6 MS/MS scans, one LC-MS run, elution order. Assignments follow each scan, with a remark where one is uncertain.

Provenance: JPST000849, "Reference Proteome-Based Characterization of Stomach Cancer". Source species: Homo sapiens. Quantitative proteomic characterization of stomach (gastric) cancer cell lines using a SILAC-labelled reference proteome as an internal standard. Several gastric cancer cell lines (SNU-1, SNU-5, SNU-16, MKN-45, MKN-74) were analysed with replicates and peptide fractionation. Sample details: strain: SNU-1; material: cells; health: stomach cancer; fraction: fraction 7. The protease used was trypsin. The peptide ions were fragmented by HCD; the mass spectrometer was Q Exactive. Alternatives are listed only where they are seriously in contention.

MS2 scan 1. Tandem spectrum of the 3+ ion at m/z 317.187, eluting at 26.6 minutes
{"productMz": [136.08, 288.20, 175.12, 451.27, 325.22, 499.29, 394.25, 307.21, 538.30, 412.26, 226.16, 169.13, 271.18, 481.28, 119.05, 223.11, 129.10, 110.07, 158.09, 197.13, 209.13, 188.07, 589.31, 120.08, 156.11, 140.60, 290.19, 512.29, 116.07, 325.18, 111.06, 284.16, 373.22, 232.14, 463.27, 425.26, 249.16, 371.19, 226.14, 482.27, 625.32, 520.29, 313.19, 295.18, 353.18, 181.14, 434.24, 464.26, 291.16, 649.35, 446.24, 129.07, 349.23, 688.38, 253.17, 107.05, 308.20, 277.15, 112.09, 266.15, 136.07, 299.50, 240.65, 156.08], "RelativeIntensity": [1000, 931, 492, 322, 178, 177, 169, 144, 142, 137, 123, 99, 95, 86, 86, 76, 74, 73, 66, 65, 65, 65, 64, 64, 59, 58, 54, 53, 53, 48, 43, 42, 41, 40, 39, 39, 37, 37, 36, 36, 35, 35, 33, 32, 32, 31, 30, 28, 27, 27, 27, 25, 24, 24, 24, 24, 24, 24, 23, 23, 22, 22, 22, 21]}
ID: KPVSSYLR
Confidence: 0.99
Backbone bonds with an ion: 6 of 7 | Protein's organism: Homo sapiens
Fragment annotation: 136.08: imm Y, 288.20: y2, 175.12: y1, 451.27: y3, 325.22: b3, 499.29: b5, 394.25: b4-H2O, 307.21: b3-H2O, 538.30: y4, 412.26: b4, 226.16: b2, 169.13: int. PV-CO, 271.18: y2-NH3, 481.28: b5-H2O, 158.09: y1-NH3, 197.13: int. PV, 209.13: b2-NH3, 284.16: int. PVS, 249.16: int. YL-CO, 371.19: int. PVSS, 226.14: y3^2, 520.29: y4-H2O, 434.24: y3-NH3, 308.20: b3-NH3, 277.15: int. YL, 112.09: imm R-NH3, 266.15: int. PVS-H2O

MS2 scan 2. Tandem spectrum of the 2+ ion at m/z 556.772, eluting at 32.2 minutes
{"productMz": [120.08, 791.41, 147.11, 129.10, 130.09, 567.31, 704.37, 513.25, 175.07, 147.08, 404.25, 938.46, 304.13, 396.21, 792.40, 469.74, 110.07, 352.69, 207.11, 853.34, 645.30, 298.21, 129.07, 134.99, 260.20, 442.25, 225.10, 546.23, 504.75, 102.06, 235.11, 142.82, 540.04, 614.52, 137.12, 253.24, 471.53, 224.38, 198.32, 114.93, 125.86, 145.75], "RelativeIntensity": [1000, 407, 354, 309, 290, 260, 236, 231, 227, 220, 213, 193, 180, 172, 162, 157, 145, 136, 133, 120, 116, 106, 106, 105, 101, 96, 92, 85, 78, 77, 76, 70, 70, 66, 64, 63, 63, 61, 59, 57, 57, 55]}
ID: SSFSHYSGLK
Confidence: 0.99
Backbone bonds with an ion: 8 of 9 | Protein's organism: Homo sapiens
Fragment annotation: 120.08: imm F, 791.41: y7, 147.11: y1, 129.10: y1-H2O, 130.09: y1-NH3, 567.31: y5, 704.37: y6, 513.25: y9^2, 175.07: b2, 147.08: a2, 404.25: y4, 938.46: y8, 304.13: b3-H2O, 396.21: y7^2, 469.74: y8^2, 110.07: imm H, 352.69: y6^2, 207.11: int. SF-CO, 853.34: b8, 260.20: y2, 225.10: int. SH, 546.23: b5, 504.75: y9-NH3^2, 235.11: int. SF

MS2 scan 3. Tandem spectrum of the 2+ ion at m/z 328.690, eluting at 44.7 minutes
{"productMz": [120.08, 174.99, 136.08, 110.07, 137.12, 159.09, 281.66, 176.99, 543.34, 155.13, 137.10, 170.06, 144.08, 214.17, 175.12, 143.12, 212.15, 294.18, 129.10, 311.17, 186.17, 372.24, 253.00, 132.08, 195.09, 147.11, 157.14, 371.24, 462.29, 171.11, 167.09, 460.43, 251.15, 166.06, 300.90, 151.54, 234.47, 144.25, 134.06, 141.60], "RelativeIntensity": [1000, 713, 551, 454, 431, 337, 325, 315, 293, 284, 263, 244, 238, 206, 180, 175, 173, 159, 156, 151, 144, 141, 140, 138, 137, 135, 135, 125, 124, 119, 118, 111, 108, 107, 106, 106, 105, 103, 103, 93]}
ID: no reliable match

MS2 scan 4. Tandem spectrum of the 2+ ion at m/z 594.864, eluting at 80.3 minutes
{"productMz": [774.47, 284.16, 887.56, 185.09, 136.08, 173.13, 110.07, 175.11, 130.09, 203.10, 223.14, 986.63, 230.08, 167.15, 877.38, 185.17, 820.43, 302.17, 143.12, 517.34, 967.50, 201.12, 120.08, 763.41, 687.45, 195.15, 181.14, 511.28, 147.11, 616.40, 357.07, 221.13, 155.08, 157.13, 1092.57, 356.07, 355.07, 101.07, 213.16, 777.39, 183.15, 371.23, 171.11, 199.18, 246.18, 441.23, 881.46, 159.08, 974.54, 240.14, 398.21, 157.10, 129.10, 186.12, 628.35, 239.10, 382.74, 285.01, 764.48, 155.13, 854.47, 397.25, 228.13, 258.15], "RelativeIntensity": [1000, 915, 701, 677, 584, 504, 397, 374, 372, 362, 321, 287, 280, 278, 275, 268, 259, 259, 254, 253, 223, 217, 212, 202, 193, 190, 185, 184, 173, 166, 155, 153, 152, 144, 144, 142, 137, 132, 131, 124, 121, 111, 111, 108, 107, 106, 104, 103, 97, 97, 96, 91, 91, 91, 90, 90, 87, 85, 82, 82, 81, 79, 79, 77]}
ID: TTVISAVGTIVK
Confidence: 0.99
Backbone bonds with an ion: 8 of 11 | Protein's organism: Homo sapiens
Fragment annotation: 774.47: y8, 284.16: b3-H2O, 887.56: y9, 185.09: b2-H2O, 173.13: int. TV-CO, 175.11: a2, 130.09: y1-NH3, 203.10: b2, 986.63: y10, 185.17: int. VI-CO, 302.17: b3, 143.12: int. AV-CO, 517.34: y5, 201.12: int. TV, 687.45: y7, 147.11: y1, 616.40: y6, 213.16: int. VI, 371.23: int. VISA, 171.11: int. AV, 246.18: y2, 159.08: int. SA, 240.14: int. SAV-H2O, 157.10: int. VG, 129.10: y1-H2O, 397.25: b4-H2O, 228.13: int. AVG, 258.15: int. SAV

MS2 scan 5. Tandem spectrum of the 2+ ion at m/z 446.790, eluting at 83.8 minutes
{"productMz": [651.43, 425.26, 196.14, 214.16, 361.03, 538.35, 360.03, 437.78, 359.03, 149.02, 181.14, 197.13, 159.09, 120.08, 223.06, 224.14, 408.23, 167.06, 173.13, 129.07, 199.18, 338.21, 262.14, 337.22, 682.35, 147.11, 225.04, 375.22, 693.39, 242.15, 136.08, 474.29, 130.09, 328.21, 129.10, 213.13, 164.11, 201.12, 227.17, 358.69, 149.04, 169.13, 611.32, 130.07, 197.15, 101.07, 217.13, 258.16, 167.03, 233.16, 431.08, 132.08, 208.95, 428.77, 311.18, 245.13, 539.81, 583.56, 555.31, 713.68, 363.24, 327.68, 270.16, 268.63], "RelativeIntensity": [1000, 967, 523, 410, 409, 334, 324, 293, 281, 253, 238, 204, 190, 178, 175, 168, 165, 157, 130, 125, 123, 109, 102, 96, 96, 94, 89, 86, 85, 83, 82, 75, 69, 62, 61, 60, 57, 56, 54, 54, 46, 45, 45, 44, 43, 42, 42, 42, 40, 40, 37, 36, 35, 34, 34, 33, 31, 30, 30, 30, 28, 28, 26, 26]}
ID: QLILLHR
Confidence: 0.70
Could also be: something else (0.30)
Fragment annotation: 651.43: y5, 425.26: y3, 214.16: a2, 538.35: y4, 437.78: precursor-H2O^2, 224.14: b2-H2O, 408.23: y3-NH3, 199.18: int. LI-CO, 338.21: b3-NH3, 337.22: b3-H2O, 242.15: b2, 227.17: int. LI, 101.07: a1

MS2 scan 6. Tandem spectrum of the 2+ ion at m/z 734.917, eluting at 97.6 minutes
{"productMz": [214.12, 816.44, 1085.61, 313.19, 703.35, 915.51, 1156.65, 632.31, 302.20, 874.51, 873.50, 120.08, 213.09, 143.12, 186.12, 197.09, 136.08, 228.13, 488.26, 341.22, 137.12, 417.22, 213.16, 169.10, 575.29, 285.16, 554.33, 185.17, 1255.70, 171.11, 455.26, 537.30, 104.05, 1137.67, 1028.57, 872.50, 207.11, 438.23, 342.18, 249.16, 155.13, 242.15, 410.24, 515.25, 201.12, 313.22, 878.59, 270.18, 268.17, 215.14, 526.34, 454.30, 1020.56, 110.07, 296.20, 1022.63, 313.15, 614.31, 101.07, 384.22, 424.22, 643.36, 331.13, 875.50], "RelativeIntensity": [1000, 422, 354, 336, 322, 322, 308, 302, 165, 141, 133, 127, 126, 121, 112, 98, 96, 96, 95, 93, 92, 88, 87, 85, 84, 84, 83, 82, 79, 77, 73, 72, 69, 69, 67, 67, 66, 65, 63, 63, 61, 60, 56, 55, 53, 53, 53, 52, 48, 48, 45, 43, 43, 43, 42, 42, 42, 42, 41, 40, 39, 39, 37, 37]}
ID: unknown